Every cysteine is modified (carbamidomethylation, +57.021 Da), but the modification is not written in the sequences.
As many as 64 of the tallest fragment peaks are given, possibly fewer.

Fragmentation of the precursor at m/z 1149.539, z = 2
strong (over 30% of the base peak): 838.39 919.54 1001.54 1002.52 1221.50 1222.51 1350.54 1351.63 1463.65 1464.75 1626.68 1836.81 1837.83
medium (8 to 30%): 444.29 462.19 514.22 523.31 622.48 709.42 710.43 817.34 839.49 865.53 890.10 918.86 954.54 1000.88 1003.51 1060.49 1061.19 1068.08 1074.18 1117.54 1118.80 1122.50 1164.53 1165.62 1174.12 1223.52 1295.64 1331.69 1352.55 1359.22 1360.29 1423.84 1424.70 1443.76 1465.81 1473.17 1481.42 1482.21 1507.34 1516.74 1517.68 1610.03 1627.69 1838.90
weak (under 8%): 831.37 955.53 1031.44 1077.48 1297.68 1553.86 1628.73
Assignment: MATSAPIYLEGYYESVYNAR
Assignment confidence: 0.99
Modified residues: none
Formula: C104H152N24O33S
Matched intensity: 63%
Annotation: 523.31 (y4) | 622.48 (y5) | 709.42 (y6) | 838.39 (y7) | 1001.54 (y8) | 1164.53 (y9) | 1221.50 (y10) | 1350.54 (y11) | 1463.65 (y12) | 1626.68 (y13) | 1836.81 (y15) | 918.86 (y15(2+)) | 954.54 (y16(2+)) | 462.19 (b5) | 1077.48 (b10) | 1297.68 (b12) | 444.29 (b5-H2O) | 817.34 (b8-H2O) | 710.43 (y6 13C) | 839.49 (y7 13C) | 1002.52 (y8 13C) | 1165.62 (y9 13C) | 1222.51 (y10 13C) | 1351.63 (y11 13C) | 1464.75 (y12 13C) | 1627.69 (y13 13C) | 1837.83 (y15 13C)

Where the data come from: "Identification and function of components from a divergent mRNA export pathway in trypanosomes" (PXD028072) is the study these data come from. The sample derives from Trypanosoma cruzi Dm28c. The sample: strain: Dm28c; genotype: wild type. Cleavage enzyme: trypsin. The instrument used was LTQ Orbitrap XL ETD. The fragment scans are low resolution (about ±0.5 m/z).